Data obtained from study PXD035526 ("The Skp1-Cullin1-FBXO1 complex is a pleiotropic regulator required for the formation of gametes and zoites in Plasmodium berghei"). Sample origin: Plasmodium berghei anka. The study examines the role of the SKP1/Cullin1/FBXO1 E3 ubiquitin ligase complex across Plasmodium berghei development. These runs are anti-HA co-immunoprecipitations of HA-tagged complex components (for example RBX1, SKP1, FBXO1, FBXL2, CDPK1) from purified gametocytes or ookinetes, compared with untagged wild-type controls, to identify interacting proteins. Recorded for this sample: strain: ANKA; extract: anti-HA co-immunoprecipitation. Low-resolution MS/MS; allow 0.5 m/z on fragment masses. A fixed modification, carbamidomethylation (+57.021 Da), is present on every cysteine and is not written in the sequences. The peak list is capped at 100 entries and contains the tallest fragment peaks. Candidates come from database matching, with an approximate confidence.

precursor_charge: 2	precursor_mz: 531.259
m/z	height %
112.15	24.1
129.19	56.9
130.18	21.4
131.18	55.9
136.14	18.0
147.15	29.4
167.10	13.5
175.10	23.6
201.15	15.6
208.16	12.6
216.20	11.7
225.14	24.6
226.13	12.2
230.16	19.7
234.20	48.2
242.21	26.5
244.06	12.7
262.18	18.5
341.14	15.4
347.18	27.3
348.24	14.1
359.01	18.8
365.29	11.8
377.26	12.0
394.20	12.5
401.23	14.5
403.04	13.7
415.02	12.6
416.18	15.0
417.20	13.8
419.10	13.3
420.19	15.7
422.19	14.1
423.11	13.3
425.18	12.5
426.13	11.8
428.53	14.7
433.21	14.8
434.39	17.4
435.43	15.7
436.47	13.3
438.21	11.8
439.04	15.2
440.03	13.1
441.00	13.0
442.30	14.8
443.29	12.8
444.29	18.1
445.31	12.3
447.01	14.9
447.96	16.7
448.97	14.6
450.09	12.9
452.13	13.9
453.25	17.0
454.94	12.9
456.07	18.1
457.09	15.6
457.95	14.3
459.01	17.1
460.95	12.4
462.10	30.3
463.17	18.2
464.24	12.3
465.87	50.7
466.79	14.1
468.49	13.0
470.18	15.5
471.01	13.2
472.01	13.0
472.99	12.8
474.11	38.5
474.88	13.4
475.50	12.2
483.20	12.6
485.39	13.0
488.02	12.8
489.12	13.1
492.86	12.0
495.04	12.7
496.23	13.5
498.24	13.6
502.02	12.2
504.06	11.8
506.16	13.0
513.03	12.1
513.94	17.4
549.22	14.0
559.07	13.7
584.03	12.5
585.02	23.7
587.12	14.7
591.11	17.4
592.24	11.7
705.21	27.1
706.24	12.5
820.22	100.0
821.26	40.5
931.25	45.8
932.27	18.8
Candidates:
1. IQNN[+0.9840]EDISK (65%)
2. IQN[+0.9840]NEDISK (35%)
Measured neutral mass: 1060.503 Da
Ions assigned (best match):
| m/z | ion |
|---|---|
| 147.15 | y(1) +K |
| 234.20 | y(2) +S |
| 347.18 | y(3) +I |
| 462.10 | y(4) +D |
| 820.22 | y(7) +NN[+0.9840]E |
| 242.21 | b(2) +IQ |
| 129.19 | y(1)-H2O |
| 465.87 | y(8)-H2O++ |
| 225.14 | b(2)-NH3 |
| 453.25 | b(4)-H2O |
| 821.26 | y(7) isotope |